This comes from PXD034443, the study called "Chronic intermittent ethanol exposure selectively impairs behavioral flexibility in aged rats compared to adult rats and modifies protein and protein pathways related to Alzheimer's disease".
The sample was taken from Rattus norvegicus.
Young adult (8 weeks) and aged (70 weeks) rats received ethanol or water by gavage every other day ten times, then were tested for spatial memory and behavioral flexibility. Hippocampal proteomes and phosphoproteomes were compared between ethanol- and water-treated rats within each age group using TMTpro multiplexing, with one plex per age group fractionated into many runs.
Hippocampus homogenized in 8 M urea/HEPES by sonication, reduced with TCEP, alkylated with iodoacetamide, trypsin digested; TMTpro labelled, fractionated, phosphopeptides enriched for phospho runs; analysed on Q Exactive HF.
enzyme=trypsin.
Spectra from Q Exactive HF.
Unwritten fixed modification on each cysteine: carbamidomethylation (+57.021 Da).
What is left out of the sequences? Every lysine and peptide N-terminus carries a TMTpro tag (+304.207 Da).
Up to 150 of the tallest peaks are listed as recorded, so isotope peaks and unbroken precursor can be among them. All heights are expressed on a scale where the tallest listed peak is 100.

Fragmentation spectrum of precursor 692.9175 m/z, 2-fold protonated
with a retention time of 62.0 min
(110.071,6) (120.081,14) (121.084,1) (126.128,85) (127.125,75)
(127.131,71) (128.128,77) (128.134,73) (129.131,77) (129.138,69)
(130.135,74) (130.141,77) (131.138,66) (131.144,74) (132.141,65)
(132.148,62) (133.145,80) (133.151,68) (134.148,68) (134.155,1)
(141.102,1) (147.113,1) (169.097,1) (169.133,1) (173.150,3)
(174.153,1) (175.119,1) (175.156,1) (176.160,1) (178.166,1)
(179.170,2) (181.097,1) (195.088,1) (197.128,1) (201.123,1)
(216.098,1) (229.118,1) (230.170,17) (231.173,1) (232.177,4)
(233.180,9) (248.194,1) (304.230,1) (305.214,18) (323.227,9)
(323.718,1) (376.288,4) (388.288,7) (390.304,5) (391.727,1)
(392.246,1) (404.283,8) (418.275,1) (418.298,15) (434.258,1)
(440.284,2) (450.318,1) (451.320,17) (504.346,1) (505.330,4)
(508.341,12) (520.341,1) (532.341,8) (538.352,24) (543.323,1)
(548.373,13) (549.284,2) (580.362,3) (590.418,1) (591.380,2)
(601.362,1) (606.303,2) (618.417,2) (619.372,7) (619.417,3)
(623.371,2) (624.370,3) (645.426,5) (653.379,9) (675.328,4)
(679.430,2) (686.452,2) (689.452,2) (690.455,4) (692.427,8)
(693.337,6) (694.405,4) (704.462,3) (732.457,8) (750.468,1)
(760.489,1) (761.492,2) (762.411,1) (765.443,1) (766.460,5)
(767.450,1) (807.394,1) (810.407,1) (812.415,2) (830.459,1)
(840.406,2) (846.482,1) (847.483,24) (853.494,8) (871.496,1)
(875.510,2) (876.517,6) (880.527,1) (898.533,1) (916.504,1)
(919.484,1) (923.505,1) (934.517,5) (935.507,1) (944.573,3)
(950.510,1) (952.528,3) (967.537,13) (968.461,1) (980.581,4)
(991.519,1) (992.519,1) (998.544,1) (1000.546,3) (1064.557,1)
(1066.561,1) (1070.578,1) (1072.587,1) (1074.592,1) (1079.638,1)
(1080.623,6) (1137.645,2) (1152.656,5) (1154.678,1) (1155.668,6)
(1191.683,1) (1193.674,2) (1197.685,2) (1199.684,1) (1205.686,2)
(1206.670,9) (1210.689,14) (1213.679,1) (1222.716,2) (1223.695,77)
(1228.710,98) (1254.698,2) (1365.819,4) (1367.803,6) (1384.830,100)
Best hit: LNSLDSK (firm, 99%)
Modifications: only the fixed ones | Monoisotopic mass: 1383.8219 Da | Precursor error: -1.0 ppm | Backbone bonds with an ion: 6 of 6 | From protein: Leucine-rich repeat transmembrane neuronal protein 2 (Lrrtm2, D4A7P2) | Protein positions: 289-295 | Species: Rattus norvegicus | Order not shown by the fragments: none
Ion assignments: 126.128 reporter, 127.125 reporter, 127.131 reporter, 128.128 reporter, 128.134 reporter, 129.131 reporter, 129.138 reporter, 130.135 reporter, 130.141 reporter, 131.138 reporter, 131.144 reporter, 132.141 reporter, 132.148 reporter, 133.145 reporter, 133.151 reporter, 134.148 reporter, 134.155 reporter, 305.214 whole tag, 390.304 a1, 418.298 b1, 451.320 y1, 504.346 a2, 520.341 y2-H2O, 532.341 b2, 538.352 y2, 591.380 a3, 601.362 b3-H2O, 619.372 b3, 653.379 y3, 704.462 a4, 732.457 b4, 766.460 y4, 830.459 b5-NH3, 847.483 b5, 853.494 y5, 916.504 b6-H2O, 934.517 b6, 950.510 y6-NH3, 967.537 y6, 1384.830 parent